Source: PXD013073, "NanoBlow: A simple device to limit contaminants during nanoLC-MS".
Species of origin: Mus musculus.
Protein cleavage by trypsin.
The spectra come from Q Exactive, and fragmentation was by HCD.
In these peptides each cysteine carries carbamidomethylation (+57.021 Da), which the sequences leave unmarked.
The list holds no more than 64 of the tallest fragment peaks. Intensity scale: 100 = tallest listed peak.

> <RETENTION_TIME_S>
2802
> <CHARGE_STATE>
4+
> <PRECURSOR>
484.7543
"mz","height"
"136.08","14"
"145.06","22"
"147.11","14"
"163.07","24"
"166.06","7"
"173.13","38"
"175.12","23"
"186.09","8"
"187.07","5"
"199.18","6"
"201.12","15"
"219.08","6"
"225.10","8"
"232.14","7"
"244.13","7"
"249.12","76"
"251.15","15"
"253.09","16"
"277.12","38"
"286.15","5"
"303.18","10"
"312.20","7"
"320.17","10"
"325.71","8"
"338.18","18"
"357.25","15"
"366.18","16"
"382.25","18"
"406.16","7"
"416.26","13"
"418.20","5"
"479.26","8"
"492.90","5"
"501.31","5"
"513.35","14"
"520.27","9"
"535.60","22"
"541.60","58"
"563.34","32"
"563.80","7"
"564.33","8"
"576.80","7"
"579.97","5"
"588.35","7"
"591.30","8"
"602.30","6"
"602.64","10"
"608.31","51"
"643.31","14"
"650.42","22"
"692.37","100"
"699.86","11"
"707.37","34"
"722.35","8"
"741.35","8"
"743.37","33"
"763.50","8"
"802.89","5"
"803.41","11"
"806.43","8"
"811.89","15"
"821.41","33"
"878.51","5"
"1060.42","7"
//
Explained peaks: y(1) at 147.11 | a(2) at 173.13 | b(2) at 201.12 | int. SLH-18 at 320.17 | y(5)^2+ at 325.71 | int. SLH at 338.18 | y(3) at 357.25 | int. DIH at 366.18 | y(6)^2+ at 382.25 | y(4) at 513.35 | y(13)^3+ at 541.60 | y(15)^3+ at 608.31 | y(10)^2+ at 643.31 | y(5) at 650.42 | y(11)^2+ at 699.86 | y(12)^2+ at 743.37 | y(6) at 763.50 | y(13)-18^2+ at 802.89 | y(13)^2+ at 811.89 | y(7) at 878.51
Top hit: LSLHSLCSCDIHRPLK
Conf.: 0.99
PTMs: only the fixed ones | Chemical formula: C82H138N26O24S2 | Calculated mass: 1934.9819 Da | Explained intensity: 37% | Cleavages seen: 12 of 15 | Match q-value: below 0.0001 | Species: Mus musculus | Neutral mass: 1934.988 Da